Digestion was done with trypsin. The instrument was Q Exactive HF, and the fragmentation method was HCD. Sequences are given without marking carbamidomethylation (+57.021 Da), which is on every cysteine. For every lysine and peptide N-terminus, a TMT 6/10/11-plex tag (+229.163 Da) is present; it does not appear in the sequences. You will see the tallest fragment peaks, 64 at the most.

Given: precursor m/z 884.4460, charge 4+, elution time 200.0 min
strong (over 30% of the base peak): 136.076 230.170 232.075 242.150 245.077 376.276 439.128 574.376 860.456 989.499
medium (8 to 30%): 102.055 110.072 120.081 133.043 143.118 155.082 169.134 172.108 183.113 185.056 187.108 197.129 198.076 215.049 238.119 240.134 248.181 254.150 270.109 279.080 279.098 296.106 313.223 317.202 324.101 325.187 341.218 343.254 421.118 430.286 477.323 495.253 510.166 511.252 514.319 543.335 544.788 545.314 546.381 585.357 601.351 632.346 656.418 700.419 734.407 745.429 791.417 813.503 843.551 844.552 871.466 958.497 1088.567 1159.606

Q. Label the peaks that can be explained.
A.
mz,ion
376.276,y1 +K
477.323,y2 +T
574.376,y3 +P
734.407,y4 +C
871.466,y5 +H
958.497,y6 +S
791.417,y13(2+)
343.254,b1 +L
430.286,b2 +S
545.314,b3 +D
632.346,b4 +S
745.429,b5 +I
860.456,b6 +D
989.499,b7 +E
1088.567,b8 +V
1159.606,b9 +A
155.082,int. PG
232.075,int. AC
242.150,int. VAA
245.077,int. DE
254.150,int. PGV
279.098,int. YD
296.106,int. CY-CO
324.101,int. CY
325.187,int. PGVA
439.128,int. CYD
510.166,int. ACYD
511.252,int. PGVAAD
102.055,E immonium
110.072,H immonium
133.043,C(cam) immonium
136.076,Y immonium
230.170,intact tag

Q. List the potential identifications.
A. LSDSIDEVACYDVVGTPGVAADLSHCPTK, 0.99

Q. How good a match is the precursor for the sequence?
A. Referenced to the computed m/z of 884.4429, the error is +3.5 ppm.

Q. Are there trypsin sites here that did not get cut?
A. Zero.